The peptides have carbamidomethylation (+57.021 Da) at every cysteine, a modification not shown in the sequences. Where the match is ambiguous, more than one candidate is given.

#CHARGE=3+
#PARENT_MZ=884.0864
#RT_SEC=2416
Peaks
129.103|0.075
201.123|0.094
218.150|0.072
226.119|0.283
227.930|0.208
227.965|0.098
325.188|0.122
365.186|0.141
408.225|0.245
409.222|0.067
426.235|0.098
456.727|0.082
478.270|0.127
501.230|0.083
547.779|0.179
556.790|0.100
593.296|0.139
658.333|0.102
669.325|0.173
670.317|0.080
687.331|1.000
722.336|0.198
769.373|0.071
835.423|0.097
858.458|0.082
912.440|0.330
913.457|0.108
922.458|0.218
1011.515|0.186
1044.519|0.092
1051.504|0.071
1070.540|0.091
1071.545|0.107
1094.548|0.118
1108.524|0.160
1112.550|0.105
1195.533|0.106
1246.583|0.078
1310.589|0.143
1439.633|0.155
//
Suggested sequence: KQEDSVPQVTVEDSGESLEDLM[+15.9949]AK [99%]
Calculated monoisotopic mass: 2649.2327 Da; Intensity explained: 82%; Bond coverage: 17 of 23; Organism: Heterocephalus glaber; Observed mass: 2649.237 Da; Order taken from the database: K1-D4, S5-V6, P7-Q8, A23-K24
Annotated peaks: 129.103 y1-H2O | 201.123 y2-NH3 | 218.150 y2 | 226.119 int PQ | 325.188 int VPQ | 365.186 y3 | 426.235 int PQVT | 456.727 b8 2+ | 478.270 y4 | 501.230 b4 | 547.779 b10-H2O 2+ | 556.790 b10 2+ | 593.296 y5 | 669.325 b6-H2O | 670.317 b6-NH3 | 687.331 b6 | 722.336 y6 | 835.423 y7 | 858.458 y8-CH4SO | 912.440 b8 | 922.458 y8 | 1011.515 b9 | 1044.519 y10-CH4SO | 1051.504 y9 | 1094.548 b10-H2O | 1108.524 y10 | 1112.550 b10 | 1195.533 y11 | 1246.583 y12-CH4SO | 1310.589 y12 | 1439.633 y13

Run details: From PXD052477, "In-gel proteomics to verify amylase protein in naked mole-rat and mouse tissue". Species in the dataset: Mus musculus and Heterocephalus glaber. Experimental condition: extract: in-gel tryptic digest. Cleavage enzyme: trypsin. The measurements used Orbitrap Exploris 480 as the mass spectrometer and HCD for fragmentation.